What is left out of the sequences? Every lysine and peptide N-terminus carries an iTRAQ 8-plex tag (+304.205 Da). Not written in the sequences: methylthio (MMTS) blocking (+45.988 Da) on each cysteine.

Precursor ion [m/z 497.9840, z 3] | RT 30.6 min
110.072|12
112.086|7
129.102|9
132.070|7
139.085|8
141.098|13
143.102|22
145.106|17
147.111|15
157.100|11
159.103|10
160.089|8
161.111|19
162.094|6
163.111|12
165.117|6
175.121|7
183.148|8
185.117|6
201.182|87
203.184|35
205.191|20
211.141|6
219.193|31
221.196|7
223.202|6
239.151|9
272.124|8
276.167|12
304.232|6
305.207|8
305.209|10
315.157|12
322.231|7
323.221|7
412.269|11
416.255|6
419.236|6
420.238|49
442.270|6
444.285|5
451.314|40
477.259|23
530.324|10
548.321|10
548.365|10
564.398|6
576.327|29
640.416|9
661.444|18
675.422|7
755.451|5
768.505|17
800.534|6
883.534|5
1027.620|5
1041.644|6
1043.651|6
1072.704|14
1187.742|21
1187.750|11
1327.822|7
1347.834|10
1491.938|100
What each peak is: 112.086 -> imm R-17, 305.209 -> whole tag, 416.255 -> b5(2+), 420.238 -> b1, 451.314 -> y1, 477.259 -> b2, 564.398 -> y2, 576.327 -> b3, 661.444 -> y3, 800.534 -> y4-17, 1041.644 -> b7, 1072.704 -> y7, 1491.938 -> prec
ID: DGVVRPLK
Chance of being right: 0.99
Modified residues: only the fixed ones
Elemental formula: C53[13C]14H118N18[15N]2O17
Monoisotopic mass: 1490.9394 Da
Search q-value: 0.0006
Protein's organism: Homo sapiens

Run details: Sample origin: Homo sapiens. Sample conditions: strain: Calu-3; material: cells. The digest was prepared with trypsin. Tandem mass spectra were obtained on TripleTOF 5600.